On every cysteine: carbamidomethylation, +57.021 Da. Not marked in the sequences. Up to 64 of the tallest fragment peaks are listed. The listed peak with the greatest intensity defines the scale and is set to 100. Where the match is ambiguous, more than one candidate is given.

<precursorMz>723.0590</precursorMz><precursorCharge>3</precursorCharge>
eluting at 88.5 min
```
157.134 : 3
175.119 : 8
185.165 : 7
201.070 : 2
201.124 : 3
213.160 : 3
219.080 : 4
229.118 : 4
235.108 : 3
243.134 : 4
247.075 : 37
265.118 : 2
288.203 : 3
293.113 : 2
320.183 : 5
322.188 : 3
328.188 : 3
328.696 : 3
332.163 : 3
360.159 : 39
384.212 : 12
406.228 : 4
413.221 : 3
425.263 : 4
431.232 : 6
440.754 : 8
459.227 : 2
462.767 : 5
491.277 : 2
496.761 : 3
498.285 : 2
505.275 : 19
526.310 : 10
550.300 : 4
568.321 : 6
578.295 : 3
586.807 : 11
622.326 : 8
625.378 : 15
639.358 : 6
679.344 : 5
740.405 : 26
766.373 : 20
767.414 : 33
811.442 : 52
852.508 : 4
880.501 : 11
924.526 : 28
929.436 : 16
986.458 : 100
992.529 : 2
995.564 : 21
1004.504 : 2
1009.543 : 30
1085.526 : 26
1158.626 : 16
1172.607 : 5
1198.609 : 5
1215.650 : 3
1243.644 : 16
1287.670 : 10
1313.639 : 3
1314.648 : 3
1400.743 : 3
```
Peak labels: 175.12 y1, 288.20 y2, 425.26 y3, 526.31 y4, 625.38 y5, 740.41 y6, 811.44 y7, 406.23 y7++, 924.53 y8, 462.77 y8++, 995.56 y9, 498.29 y9++, 1158.63 y10, 1287.67 y11, 1400.74 y12, 568.32 b5, 639.36 b6, 320.18 b6++, 767.41 b7, 384.21 b7++, 880.50 b8, 440.75 b8++, 1009.54 b9, 505.28 b9++, 1172.61 b10, 586.81 b10++, 1243.64 b11, 622.33 b11++, 496.76 b9-NH3++, 578.30 b10-NH3++, 852.51 a8, 1215.65 a11, 201.12 int(LS), 235.11 int(YA), 243.13 int(IE), 265.12 int(EY-CO), 293.11 int(EY)
Possible peptides:
1. RPLSNAQIEYAIADVTHLR	almost certain, 99%
Formula: C95H155N29O29
Theoretical neutral mass: 2166.1546 Da
Backbone bonds with an ion: 14 of 18
Protein: Ribonuclease D (rnd, A0ABX6EDX0)
Position in protein: 141-159
Neutral mass: 2166.155 Da
Likely also present: MDLVGYSEEVFR/2 at m/z 722.84, with 247.08 b2, 322.19 y2, 360.16 b3, 459.23 b4, 550.30 y4, 679.34 y5, 766.37 y6, 929.44 y7, 986.46 y8, 1085.53 y9, 1198.61 y10, 1313.64 y11

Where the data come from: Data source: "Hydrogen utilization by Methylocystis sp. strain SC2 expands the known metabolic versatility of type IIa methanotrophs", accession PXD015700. This sample is of Methylocystis hydrogenophila origin. Sample conditions: strain: SC2; material: cells. Enzymatic digestion was performed using trypsin. MS instrument: Q Exactive.